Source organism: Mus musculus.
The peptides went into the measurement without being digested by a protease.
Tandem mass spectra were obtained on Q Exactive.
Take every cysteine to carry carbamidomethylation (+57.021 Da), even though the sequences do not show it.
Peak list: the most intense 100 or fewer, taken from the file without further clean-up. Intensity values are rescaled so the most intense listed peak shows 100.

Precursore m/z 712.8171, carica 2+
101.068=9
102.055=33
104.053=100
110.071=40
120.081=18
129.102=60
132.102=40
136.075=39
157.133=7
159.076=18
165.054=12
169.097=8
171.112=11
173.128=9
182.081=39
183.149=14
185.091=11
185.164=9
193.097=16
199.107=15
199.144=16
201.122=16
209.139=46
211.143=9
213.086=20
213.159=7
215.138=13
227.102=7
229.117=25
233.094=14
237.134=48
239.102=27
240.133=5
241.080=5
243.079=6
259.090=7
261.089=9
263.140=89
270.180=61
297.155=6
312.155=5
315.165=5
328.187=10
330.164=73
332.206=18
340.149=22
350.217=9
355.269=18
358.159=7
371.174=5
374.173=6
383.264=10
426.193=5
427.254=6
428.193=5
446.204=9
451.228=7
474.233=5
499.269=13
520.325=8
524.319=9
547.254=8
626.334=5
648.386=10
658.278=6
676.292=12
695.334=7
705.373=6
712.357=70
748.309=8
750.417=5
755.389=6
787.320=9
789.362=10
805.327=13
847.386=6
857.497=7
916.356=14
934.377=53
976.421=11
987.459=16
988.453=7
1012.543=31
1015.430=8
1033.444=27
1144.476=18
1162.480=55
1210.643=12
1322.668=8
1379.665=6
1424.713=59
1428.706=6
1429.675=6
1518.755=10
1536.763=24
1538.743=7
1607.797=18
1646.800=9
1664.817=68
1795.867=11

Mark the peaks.
Imm-E: 102.055
Imm-M: 104.053
y1: 132.102
a2: 159.076
y2: 263.140
b3-H2O: 297.155
b3: 315.165
int(EEV-H2O): 340.149
int(EEV): 358.159
y3-H2O: 374.173
b4-H2O: 428.193
b4: 446.204
b5: 547.254
b6-H2O: 658.278
b6: 676.292
b7-H2O: 787.320
b7: 805.327
b8-H2O: 916.356
b8: 934.377
b9-H2O: 1015.430
b9: 1033.444
b10-H2O: 1144.476
b10: 1162.480

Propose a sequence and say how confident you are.
* GEKMTEEEVEML [0.99]

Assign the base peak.
The annotation at m/z 104.053 is Imm-M, which stands for the immonium ion of methionine.

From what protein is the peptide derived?
Myosin light polypeptide 6 (Myl6, Q60605), residues 117 to 128.